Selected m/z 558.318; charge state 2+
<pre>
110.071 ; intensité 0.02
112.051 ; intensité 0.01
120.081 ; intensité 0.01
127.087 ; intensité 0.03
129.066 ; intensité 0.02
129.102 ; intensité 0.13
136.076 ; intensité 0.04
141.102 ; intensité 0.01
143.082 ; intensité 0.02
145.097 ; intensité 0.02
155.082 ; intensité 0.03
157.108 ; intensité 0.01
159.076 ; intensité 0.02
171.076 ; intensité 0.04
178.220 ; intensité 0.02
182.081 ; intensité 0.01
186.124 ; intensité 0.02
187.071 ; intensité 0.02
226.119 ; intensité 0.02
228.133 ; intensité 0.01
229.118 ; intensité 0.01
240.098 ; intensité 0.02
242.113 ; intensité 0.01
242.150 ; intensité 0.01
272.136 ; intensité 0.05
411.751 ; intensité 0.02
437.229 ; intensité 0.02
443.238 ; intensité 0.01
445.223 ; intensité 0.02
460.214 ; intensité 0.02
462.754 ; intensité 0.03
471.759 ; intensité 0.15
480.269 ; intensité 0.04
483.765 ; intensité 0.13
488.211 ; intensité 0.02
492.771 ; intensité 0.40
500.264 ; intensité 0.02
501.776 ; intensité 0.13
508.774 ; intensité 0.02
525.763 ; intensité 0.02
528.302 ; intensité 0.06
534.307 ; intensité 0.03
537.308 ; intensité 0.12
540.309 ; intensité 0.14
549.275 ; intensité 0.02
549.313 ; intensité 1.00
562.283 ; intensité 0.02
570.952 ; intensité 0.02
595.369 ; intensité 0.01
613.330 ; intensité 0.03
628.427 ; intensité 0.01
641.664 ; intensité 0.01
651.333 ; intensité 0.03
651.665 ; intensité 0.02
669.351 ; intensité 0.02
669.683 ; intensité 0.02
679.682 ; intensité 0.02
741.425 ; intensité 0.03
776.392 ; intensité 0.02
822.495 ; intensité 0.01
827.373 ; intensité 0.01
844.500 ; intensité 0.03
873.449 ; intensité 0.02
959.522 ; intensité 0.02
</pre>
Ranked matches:
* RDSERALRL - 85%
Modifications: none
Molecular formula: C45H82N18O15
Theoretical neutral mass: 1114.6207 Da
Share of listed intensity explained: 55%
Cleavages seen: 4 of 8
Protein: Pleckstrin homology-like domain family B member 2 (PHLDB2, Q86SQ0)
Location: 134-142
Species: Homo sapiens
Order not fixed by the main ion series: S3-E4, R5-R8
Peak identities:
<pre>
110.071 ; intensité 0.02 [n/a]
112.051 ; intensité 0.01 [n/a]
120.081 ; intensité 0.01 [n/a]
127.087 ; intensité 0.03 [n/a]
129.066 ; intensité 0.02 [n/a]
129.102 ; intensité 0.13 [n/a]
136.076 ; intensité 0.04 [n/a]
141.102 ; intensité 0.01 [n/a]
143.082 ; intensité 0.02 [n/a]
145.097 ; intensité 0.02 [n/a]
155.082 ; intensité 0.03 [n/a]
157.108 ; intensité 0.01 [n/a]
159.076 ; intensité 0.02 [n/a]
171.076 ; intensité 0.04 [n/a]
178.220 ; intensité 0.02 [n/a]
182.081 ; intensité 0.01 [n/a]
186.124 ; intensité 0.02 [n/a]
187.071 ; intensité 0.02 [n/a]
226.119 ; intensité 0.02 [n/a]
228.133 ; intensité 0.01 [n/a]
229.118 ; intensité 0.01 [n/a]
240.098 ; intensité 0.02 [n/a]
242.113 ; intensité 0.01 [n/a]
242.150 ; intensité 0.01 [n/a]
272.136 ; intensité 0.05 [b2]
411.751 ; intensité 0.02 [n/a]
437.229 ; intensité 0.02 [n/a]
443.238 ; intensité 0.01 [n/a]
445.223 ; intensité 0.02 [n/a]
460.214 ; intensité 0.02 [a4]
462.754 ; intensité 0.03 [n/a]
471.759 ; intensité 0.15 [y8-17(2+)]
480.269 ; intensité 0.04 [y8(2+)]
483.765 ; intensité 0.13 [b8-18(2+)]
488.211 ; intensité 0.02 [b4]
492.771 ; intensité 0.40 [b8(2+)]
500.264 ; intensité 0.02 [n/a]
501.776 ; intensité 0.13 [n/a]
508.774 ; intensité 0.02 [n/a]
525.763 ; intensité 0.02 [n/a]
528.302 ; intensité 0.06 [n/a]
534.307 ; intensité 0.03 [n/a]
537.308 ; intensité 0.12 [n/a]
540.309 ; intensité 0.14 [n/a]
549.275 ; intensité 0.02 [n/a]
549.313 ; intensité 1.00 [parent-18(2+)]
562.283 ; intensité 0.02 [n/a]
570.952 ; intensité 0.02 [n/a]
595.369 ; intensité 0.01 [n/a]
613.330 ; intensité 0.03 [n/a]
628.427 ; intensité 0.01 [y5]
641.664 ; intensité 0.01 [n/a]
651.333 ; intensité 0.03 [n/a]
651.665 ; intensité 0.02 [n/a]
669.351 ; intensité 0.02 [n/a]
669.683 ; intensité 0.02 [n/a]
679.682 ; intensité 0.02 [n/a]
741.425 ; intensité 0.03 [n/a]
776.392 ; intensité 0.02 [n/a]
822.495 ; intensité 0.01 [n/a]
827.373 ; intensité 0.01 [n/a]
844.500 ; intensité 0.03 [y7]
873.449 ; intensité 0.02 [n/a]
959.522 ; intensité 0.02 [y8]
</pre>

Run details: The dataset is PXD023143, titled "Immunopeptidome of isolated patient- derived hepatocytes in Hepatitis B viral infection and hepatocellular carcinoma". The sample originates from Homo sapiens. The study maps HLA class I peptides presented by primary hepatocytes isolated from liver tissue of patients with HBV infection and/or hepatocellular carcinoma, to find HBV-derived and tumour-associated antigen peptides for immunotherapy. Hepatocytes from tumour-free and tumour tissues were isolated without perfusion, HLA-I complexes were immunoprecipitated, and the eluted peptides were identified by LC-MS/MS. Conditions of this sample: extract: HLA-I bound peptides (immunoprecipitation). No protease step here; the peptides were measured undigested. Instrument: Orbitrap Fusion Lumos; fragmentation: HCD.